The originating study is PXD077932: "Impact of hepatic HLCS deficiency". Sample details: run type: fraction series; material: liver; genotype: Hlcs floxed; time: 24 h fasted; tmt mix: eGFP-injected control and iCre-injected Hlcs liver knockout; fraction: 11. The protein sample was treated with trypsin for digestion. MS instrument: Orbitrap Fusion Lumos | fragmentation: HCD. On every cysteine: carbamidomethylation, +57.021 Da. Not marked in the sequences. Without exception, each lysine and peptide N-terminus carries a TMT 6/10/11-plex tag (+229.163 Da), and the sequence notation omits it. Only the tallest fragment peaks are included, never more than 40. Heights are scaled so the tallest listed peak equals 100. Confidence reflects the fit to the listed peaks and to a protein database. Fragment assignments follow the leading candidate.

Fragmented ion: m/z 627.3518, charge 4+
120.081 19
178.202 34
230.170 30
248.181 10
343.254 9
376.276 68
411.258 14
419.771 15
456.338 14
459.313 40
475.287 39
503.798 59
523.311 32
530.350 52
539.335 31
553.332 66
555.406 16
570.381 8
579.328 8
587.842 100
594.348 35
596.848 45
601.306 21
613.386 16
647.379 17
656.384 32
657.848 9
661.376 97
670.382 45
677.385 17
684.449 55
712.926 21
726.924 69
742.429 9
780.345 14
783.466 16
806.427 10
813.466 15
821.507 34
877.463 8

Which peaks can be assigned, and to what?
120.081: immonium F
230.170: tag ion
343.254: b1
376.276: y1
411.258: b5²⁺
456.338: b2
459.313: y2-CH4SO
475.287: b6²⁺
503.798: b7²⁺
523.311: y2
530.350: y3-CH4SO
553.332: b8²⁺
555.406: b3
587.842: b9-H2O²⁺
594.348: y3
596.848: b9²⁺
657.848: y9²⁺
661.376: b10-H2O²⁺
670.382: b10²⁺
677.385: y4-CH4SO
684.449: b4
726.924: b11²⁺
783.466: b12²⁺
806.427: y5-CH4SO
821.507: b5
877.463: y6-CH4SO

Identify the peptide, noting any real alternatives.
LLVEHQGVSFLLAEM[Oxidation]AM[Oxidation]K (confidence 0.99)

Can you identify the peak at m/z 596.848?
Identity of m/z 596.848: b9²⁺ - the first 9 residues (LLVEHQGVS), charge 2+.